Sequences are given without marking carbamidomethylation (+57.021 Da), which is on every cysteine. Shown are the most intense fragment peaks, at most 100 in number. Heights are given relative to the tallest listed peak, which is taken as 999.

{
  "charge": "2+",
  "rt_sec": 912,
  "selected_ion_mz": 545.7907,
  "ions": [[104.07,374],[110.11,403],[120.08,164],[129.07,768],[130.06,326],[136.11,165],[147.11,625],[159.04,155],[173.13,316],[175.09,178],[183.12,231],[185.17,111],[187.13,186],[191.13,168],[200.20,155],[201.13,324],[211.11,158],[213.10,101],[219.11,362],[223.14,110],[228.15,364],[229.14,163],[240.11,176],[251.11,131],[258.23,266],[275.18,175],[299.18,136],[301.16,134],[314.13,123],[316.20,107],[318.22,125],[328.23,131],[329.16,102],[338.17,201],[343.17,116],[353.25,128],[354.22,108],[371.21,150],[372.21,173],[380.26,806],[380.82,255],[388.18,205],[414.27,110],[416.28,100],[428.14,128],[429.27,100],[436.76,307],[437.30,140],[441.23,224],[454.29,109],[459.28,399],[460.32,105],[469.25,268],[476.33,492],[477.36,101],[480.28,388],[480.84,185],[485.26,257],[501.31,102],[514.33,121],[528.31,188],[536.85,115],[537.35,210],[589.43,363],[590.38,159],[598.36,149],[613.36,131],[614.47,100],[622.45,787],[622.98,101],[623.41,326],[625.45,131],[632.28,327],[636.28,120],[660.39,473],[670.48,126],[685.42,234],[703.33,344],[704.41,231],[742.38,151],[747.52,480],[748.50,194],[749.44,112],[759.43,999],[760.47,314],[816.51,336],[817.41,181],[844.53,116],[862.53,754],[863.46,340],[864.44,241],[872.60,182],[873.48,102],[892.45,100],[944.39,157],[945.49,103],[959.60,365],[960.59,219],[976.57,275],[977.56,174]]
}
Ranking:
- MSIHYALQK	99%
Error: +2.5 ppm; Intensity explained: 44%; Bond coverage: 8 of 8; Protein: Roadblock/LAMTOR2 domain-containing protein (Nmar_0589, A9A356); Species: Nitrosopumilus maritimus; Residues whose order the peaks leave open: none
Peak assignments: {"110.11": "imm(H)", "129.07": "y1-H2O", "136.11": "imm(Y)", "147.11": "y1", "191.13": "a2", "201.13": "b2-H2O", "219.11": "b2", "275.18": "y2", "314.13": "b3-H2O", "371.21": "y3-NH3", "380.26": "y6++", "388.18": "y3", "436.76": "y7++", "459.28": "y4", "460.32": "y4 iso1", "469.25": "b4", "480.28": "y8++", "536.85": "p-H2O++", "622.45": "y5", "632.28": "b5", "703.33": "b6", "742.38": "y6-NH3", "759.43": "y6", "760.47": "y6 iso1", "816.51": "b7", "817.41": "b7 iso1", "872.60": "y7", "873.48": "y7 iso1", "944.39": "b8", "945.49": "b8 iso1", "959.60": "y8", "960.59": "y8 iso1"}

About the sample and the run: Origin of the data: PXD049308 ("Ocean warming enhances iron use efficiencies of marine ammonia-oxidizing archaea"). Taxonomy: Nitrosopumilus maritimus SCM1. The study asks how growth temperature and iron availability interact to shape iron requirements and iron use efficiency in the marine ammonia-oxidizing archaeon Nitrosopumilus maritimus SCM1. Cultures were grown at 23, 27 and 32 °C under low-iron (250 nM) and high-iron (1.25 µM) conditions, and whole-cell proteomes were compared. The enzyme used for digestion was trypsin. Acquisition instrument: Orbitrap Fusion. The fragment scans are low resolution (about ±0.5 m/z).